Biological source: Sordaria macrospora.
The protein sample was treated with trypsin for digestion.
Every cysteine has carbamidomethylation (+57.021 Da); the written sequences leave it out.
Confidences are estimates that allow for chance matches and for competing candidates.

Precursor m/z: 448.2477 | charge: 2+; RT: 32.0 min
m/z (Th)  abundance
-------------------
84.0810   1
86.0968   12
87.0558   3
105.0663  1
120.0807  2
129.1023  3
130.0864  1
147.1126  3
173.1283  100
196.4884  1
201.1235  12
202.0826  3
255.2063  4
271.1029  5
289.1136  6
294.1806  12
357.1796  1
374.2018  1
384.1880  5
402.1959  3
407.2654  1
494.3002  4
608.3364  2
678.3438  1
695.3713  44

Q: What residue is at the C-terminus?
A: K, that is, lysine.

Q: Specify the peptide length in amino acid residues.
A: The peptide has 8 residues.

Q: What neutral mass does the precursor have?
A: First m/z − 1.00728, then × 2: 894.481 Da.

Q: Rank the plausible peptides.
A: SISNSLFK
Estimated confidence: 0.99

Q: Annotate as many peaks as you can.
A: imm(K-NH3) = 84.08 | imm(L/I) = 86.10 | imm(N) = 87.06 | imm(F) = 120.08 | y_1-H2O = 129.10 | y_1-NH3 = 130.09 | y_1 = 147.11 | a_2 = 173.13 | b_2 = 201.12 | int. SN = 202.08 | int. SNS-H2O = 271.10 | int. SNS = 289.11 | y_2 = 294.18 | a_4 = 374.20 | b_4-H2O = 384.19 | b_4 = 402.20 | y_3 = 407.27 | y_4 = 494.30 | y_5 = 608.34 | y_6-NH3 = 678.34 | y_6 = 695.37

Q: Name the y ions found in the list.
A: y1, y2, y3, y4, y5 and y6.